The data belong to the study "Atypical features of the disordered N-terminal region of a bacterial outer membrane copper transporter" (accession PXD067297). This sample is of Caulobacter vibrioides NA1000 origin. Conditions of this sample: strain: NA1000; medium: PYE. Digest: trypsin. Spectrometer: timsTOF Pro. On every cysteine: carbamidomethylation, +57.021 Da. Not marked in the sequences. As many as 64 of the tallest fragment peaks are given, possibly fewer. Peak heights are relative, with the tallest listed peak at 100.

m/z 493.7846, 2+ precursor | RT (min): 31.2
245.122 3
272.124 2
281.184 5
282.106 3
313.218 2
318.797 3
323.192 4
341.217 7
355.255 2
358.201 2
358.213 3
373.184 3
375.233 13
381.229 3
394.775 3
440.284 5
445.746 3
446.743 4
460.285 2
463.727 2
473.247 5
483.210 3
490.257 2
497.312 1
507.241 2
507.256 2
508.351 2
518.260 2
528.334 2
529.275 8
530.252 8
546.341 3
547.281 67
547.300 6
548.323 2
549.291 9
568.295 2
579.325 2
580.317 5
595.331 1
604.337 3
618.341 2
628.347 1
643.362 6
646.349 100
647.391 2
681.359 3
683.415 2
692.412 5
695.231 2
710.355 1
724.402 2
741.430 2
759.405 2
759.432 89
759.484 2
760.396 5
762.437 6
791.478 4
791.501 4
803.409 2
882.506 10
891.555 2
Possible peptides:
#1 NLLVGDISR (secure)
PTMs: none; Precursor mass error: -1.0 ppm; Share of listed intensity explained: 66%; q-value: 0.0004; Species: Caulobacter vibrioides; Neutral mass: 985.555 Da; Peptide ends: one end was not made by the enzyme
Ions assigned: 245.122 y2-NH3, 272.124 int(VGD), 313.218 a3, 341.217 b3, 375.233 y3, 440.284 b4, 490.257 y4, 529.275 y5-H2O, 530.252 y5-NH3, 547.281 y5, 646.349 y6, 759.432 y7